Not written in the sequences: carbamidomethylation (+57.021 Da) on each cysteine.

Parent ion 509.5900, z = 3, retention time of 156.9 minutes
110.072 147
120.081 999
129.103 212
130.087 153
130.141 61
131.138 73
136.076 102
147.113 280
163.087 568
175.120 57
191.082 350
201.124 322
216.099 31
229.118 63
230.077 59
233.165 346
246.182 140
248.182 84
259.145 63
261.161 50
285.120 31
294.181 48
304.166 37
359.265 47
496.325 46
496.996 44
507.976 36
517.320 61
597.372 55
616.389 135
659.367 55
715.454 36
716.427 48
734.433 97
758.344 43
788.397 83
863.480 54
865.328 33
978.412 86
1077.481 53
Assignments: immonium H = 110.07 | immonium F = 120.08 | y_1-H2O = 129.10 | y_1-NH3 = 130.09 | y_1 = 147.11 | a_1 = 163.09 | b_1 = 191.08 | int. GGD = 230.08 | y_2 = 246.18 | b_2 = 304.17 | y_3 = 359.27 | y_4 = 496.33 | y_5 = 597.37 | y_6-H2O = 716.43 | y_6 = 734.43 | y_7 = 863.48
Top candidate: (+43.01)-FLGGDMEHTHLVK
Match confidence: 90%
Competing matches: nothing close
Theoretical neutral mass: 1525.7347 Da | Precursor mass error: +8.8 ppm | Protein's organism: Homo sapiens | Order taken from the database: G3-M6

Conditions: Material from Homo sapiens was analysed. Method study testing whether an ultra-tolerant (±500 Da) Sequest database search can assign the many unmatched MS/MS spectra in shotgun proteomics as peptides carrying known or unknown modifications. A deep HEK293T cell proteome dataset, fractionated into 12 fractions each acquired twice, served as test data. Sample conditions: strain: HEK293T; material: cells; method: Q Exactive, data-dependent MS/MS. The digesting enzyme was trypsin. Dissociation method: HCD.